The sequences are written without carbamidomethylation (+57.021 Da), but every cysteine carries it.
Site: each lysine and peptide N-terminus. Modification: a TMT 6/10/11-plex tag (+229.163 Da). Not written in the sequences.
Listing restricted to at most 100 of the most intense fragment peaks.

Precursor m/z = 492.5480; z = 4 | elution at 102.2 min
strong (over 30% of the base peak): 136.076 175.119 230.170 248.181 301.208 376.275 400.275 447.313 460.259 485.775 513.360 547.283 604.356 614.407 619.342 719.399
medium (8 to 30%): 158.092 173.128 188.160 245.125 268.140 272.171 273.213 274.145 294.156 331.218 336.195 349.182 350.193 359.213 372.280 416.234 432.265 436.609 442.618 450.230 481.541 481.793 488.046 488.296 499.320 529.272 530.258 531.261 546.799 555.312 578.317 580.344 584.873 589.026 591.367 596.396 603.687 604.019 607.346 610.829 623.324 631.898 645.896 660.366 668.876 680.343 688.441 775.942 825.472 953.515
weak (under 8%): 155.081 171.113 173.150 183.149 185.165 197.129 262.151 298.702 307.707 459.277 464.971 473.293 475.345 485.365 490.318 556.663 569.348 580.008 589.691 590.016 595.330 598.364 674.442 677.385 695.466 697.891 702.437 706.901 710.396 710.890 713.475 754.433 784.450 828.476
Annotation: 175.119 is y1, 262.151 is y2, 349.182 is y3, 450.230 is y4, 547.283 is y5, 274.145 is y5^2, 660.366 is y6, 485.775 is y9^2, 677.385 is y12^2, 784.450 is y14^2, 301.208 is b1, 400.275 is b2, 513.360 is b3, 614.407 is b4, 713.475 is b5, 499.320 is b7^2, 436.609 is b10^3, 569.348 is b14^3, 158.092 is y1-NH3, 245.125 is y2-NH3, 529.272 is y5-H2O, 530.258 is y5-NH3, 953.515 is y9-NH3, 555.312 is y10-NH3^2, 619.342 is y11-NH3^2, 668.876 is y12-NH3^2, 719.399 is y13-NH3^2, 775.942 is y14-NH3^2, 825.472 is y15-NH3^2, 596.396 is b4-H2O, 695.466 is b5-H2O, 490.318 is b7-H2O^2, 645.896 is b10-NH3^2, 702.437 is b11-NH3^2, 273.213 is a1, 372.280 is a2, 485.365 is a3, 488.046 is precursor-H2O^4, 488.296 is precursor-NH3^4, 155.081 is int PG, 230.170 is tag ion
Plausible peptides:
1) AVITVQRPGRIPTSSR - 99%
Formula: C82[13C]4H152N27[15N]O24 | Calculated monoisotopic mass: 1966.1639 Da | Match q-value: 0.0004 | Organism: Homo sapiens

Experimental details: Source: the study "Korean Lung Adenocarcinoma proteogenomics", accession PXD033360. Organism(s): Homo sapiens. Sample conditions: material: lung tissue; clinical group: never-smoker lung adenocarcinoma without EGFR or ALK alteration; extract: tryptic peptides, high-pH reversed-phase fraction, global proteome; fraction: 18. Cleaved with trypsin. Fragmentation by HCD; spectra measured on Q Exactive.